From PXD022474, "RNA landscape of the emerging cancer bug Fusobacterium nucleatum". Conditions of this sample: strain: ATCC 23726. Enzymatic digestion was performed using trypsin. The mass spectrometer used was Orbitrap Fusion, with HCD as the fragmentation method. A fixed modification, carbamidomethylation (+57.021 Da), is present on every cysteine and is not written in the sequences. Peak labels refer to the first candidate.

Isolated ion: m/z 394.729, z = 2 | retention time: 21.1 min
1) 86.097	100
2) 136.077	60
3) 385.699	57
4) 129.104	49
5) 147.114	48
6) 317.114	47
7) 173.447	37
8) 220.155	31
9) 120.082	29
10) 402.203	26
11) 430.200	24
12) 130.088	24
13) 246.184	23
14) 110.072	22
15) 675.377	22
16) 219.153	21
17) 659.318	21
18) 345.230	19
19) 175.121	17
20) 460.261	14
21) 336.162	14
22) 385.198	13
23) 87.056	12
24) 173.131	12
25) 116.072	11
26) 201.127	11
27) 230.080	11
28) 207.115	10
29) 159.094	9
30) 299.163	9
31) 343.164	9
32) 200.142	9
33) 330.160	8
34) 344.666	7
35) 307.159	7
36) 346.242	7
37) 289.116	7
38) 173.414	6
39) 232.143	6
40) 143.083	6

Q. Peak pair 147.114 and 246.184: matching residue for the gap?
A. The two peaks differ by 99.070; this matches valine (V), residue mass 99.068.

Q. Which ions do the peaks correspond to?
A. y1 +K = 147.114; y2 +V = 246.184; y6 = 675.377; b2 +IS = 201.127; b4 +DN = 430.200; y1-18 = 129.104; y1-17 = 130.088; a2 = 173.131; a4 = 402.203; int SDN = 317.114; int DNI = 343.164; imm L/I = 86.097; imm N = 87.056

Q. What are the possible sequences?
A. {"ISDNIVK": "fairly high, 95%"}

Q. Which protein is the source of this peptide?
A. Isoleucine--tRNA ligase (ileS, Q8RH47), residues 644 to 650.

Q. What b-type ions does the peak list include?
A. b2 and b4.